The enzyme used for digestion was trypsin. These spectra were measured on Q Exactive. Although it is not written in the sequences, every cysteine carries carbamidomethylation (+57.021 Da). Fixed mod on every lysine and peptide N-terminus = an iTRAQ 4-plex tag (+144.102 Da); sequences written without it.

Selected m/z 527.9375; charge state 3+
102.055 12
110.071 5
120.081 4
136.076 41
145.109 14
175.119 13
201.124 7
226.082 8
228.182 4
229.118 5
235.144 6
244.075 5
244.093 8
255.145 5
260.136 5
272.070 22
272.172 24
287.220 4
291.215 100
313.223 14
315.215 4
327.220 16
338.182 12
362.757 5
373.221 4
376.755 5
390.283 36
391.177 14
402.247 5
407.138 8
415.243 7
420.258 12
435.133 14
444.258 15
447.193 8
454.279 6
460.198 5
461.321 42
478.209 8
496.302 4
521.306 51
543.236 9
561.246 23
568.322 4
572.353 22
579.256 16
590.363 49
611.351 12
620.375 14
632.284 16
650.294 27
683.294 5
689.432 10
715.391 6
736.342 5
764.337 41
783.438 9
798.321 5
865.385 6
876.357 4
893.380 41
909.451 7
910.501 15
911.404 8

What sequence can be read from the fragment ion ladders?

Since the precursor at m/z 527.9375 has charge 3+, its neutral mass is 1580.791 Da.

Start at 19.018 (water plus a proton) and follow the y series from the C-terminus:
y1 291.215: +272.197 = K(+144.10)
y2 390.283: +99.068 = V
y3 461.321: +71.038 = A
y4 590.363: +129.042 = E
y5 689.432: +99.069 = V
Final y -> MH+: 892.37 = a gap (residues unknown)

Reading from the N-terminal end, the b series starts at a proton (1.007):
b2 391.177: +390.170 = possibly D + M, after taking off the terminal +144.10 (order not shown)
b3 478.209: +87.032 = S
b4 579.256: +101.047 = T
b5 650.294: +71.038 = A
b6 764.337: +114.043 = N
b7 893.380: +129.043 = E

That gives [gap 390.170]STANEVEAVK; these steps do not settle the rest.

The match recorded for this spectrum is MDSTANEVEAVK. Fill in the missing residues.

[iTRAQ4plex]-MD weighs 390.169, for the gap of 390.170.
Total: 1580.796 Da calculated, 1580.791 Da from the precursor.

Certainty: high
Peak annotations: {"102.055": "imm E", "145.109": "tag ion", "201.124": "internal-EV-CO", "226.082": "internal-NE-H2O", "229.118": "internal-EV", "244.093": "internal-NE", "291.215": "y1+", "390.283": "y2+", "391.177": "b2+", "460.198": "b3-H2O+", "461.321": "y3+", "478.209": "b3+", "561.246": "b4-H2O+", "572.353": "y4-H2O+", "579.256": "b4+", "590.363": "y4+", "632.284": "b5-H2O+", "650.294": "b5+", "689.432": "y5+", "736.342": "a6+", "764.337": "b6+", "865.385": "a7+", "876.357": "b7-NH3+", "893.380": "b7+"}